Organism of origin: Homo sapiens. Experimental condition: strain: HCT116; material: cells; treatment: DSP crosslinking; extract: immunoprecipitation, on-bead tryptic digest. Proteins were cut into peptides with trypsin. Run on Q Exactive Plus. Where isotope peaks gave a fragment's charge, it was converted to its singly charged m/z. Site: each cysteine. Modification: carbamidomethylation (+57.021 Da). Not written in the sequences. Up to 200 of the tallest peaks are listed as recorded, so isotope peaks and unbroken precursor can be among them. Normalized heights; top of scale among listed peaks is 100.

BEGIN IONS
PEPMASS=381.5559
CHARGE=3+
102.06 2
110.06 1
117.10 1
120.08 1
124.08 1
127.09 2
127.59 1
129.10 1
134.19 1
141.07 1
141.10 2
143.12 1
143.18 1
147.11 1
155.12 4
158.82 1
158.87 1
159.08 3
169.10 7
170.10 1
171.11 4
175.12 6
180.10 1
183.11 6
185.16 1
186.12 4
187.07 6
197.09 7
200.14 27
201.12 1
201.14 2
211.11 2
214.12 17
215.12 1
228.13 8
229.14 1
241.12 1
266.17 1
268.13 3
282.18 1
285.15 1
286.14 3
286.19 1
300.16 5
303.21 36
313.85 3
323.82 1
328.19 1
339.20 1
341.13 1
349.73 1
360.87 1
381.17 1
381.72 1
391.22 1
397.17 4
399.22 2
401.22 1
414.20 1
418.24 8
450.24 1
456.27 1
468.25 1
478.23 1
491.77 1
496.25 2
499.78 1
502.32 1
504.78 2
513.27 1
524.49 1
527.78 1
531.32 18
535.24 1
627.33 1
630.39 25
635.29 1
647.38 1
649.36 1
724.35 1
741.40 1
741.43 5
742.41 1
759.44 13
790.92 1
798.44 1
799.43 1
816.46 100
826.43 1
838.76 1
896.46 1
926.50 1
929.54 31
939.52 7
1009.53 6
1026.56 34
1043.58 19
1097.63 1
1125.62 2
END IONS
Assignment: VNIGEVLDKR, 0.99
Mods: none
Formula: C49H87N15O16
Precursor error: +0.3 ppm
Intensity explained: 85%
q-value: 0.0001
Order not shown by the fragments: none
What each peak is: 175.12 -> y1, 303.21 -> y2, 418.24 -> y3, 531.32 -> y4, 266.17 -> y4++, 630.39 -> y5, 759.44 -> y6, 816.46 -> y7, 929.54 -> y8, 1043.58 -> y9, 214.12 -> b2, 286.19 -> y2-NH3, 401.22 -> y3-NH3, 741.43 -> y6-H2O, 742.41 -> y6-NH3, 798.44 -> y7-H2O, 799.43 -> y7-NH3, 456.27 -> y8-H2O++, 1026.56 -> y9-NH3, 197.09 -> b2-NH3, 186.12 -> a2, 143.12 -> int IG-CO, 159.08 -> int GE-CO, 171.11 -> int IG, 187.07 -> int GE, 200.14 -> int NI-CO, 228.13 -> int NI, 268.13 -> int GEV-H2O, 285.15 -> int NIG, 286.14 -> int GEV, 300.16 -> int IGE, 328.19 -> int VLD, 399.22 -> int IGEV, 414.20 -> int NIGE, 102.06 -> imm E, 201.14 -> int NI-CO isotope, 215.12 -> b2 isotope, 229.14 -> int NI isotope